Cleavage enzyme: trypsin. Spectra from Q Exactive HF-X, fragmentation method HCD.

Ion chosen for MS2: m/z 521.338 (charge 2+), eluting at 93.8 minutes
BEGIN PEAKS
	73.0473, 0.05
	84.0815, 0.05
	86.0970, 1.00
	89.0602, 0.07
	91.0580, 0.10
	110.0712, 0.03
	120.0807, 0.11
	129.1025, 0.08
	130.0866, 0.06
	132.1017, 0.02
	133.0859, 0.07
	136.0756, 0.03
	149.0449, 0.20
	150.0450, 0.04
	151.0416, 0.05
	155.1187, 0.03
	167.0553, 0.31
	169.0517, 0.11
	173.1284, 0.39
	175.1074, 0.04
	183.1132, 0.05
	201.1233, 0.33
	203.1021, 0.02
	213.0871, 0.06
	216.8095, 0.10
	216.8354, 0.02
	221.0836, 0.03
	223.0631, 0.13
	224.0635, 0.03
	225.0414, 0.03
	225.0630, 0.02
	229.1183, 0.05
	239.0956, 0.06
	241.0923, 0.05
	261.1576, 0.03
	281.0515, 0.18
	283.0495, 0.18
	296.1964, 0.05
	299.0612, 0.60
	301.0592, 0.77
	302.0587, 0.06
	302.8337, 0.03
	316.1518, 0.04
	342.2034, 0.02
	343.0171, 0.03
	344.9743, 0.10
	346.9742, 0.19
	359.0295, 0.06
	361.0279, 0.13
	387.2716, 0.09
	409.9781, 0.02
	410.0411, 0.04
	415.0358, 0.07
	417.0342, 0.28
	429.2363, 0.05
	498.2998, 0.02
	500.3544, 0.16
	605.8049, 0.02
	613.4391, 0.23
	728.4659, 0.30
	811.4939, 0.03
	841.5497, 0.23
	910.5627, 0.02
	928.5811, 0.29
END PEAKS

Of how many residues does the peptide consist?
The peptide is 9 residues long.

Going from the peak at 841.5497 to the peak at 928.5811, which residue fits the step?
Measured gap 87.0314 versus residue mass 87.0320: a match to serine (S).

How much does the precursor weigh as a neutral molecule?
1040.661 Da [(m/z − 1.00728) × 2].

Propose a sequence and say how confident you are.
1) ISLDLLRVL, probability 99%

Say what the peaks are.
132.1017: y1, 387.2716: y3, 500.3544: y4, 613.4391: y5, 728.4659: y6, 841.5497: y7, 928.5811: y8, 201.1233: b2, 429.2363: b4, 910.5627: b8, 183.1132: b2-H2O, 296.1964: b3-H2O, 173.1284: a2, 316.1518: int(SLD), 342.2034: int(LDL), 498.2998: int(DLLR), 86.0970: imm. L/I

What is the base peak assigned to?
That peak, m/z 86.0970, is imm. L/I: the immonium ion of leucine or isoleucine.